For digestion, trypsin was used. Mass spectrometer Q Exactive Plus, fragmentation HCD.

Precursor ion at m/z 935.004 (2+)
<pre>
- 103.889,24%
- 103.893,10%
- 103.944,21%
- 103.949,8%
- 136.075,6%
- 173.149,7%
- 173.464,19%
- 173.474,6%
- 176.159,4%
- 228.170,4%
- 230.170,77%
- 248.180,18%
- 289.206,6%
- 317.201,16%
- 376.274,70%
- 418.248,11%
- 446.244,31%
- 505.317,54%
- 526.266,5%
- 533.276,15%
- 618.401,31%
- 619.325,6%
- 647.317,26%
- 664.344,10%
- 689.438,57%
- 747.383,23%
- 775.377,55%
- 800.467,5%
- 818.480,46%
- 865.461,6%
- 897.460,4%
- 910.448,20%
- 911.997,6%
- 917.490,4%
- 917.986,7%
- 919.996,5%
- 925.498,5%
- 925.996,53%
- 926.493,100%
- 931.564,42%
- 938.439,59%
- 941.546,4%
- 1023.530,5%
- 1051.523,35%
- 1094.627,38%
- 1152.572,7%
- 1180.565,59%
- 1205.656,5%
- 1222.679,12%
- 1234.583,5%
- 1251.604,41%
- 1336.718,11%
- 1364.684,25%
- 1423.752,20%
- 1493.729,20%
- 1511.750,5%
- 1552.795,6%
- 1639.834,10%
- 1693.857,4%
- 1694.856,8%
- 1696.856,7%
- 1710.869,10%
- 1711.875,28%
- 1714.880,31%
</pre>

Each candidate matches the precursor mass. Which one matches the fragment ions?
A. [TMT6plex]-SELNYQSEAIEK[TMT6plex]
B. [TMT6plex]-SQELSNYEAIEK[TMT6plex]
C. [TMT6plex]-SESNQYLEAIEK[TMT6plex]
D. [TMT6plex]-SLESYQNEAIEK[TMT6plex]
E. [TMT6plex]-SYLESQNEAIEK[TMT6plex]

C, that is, [TMT6plex]-SESNQYLEAIEK[TMT6plex]. In terms of matched b and y ions, the counts are 14 for A, 12 for B, 22 for C, 12 for D and 12 for E.

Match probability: 0.99
Labelled peaks:
136.08: Imm-Y
230.17: tag ion
289.21: a1
317.20: b1
376.27: y1
418.25: a2
446.24: b2
505.32: y2
533.28: b3
618.40: y3
619.33: a4
647.32: b4
689.44: y4
747.38: a5
775.38: b5
800.47: y5-H2O
818.48: y5
910.45: a6
926.00: precursor-H2O 2+
926.49: precursor-NH3 2+
931.56: y6
938.44: b6
1023.53: a7
1051.52: b7
1094.63: y7
1152.57: a8
1180.57: b8
1205.66: y8-NH3
1222.68: y8
1234.58: b9-NH3
1251.60: b9
1336.72: y9
1364.68: b10
1423.75: y10
1493.73: b11
1552.80: y11